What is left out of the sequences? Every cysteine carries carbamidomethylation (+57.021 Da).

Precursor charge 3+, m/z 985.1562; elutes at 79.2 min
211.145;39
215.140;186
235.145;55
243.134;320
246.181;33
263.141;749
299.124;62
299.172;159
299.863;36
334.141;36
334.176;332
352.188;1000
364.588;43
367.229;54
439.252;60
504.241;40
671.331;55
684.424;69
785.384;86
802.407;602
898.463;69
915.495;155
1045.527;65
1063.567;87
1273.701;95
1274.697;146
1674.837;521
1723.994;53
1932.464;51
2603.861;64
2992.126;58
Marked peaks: 215.140 [a2] | 243.134 [b2] | 246.181 [y2] | 684.424 [y6] | 1063.567 [y9] | 1273.701 [y11] | 1274.697 [y11 isotope]
Sequence: LELEGPFGDHTGYYTPIESYPVLEVK (possible)
Precursor neutral mass: 2952.447 Da

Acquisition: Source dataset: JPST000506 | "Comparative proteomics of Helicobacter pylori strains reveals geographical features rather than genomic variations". Experimental condition: organism: Helicobacter pylori. The protease used was trypsin.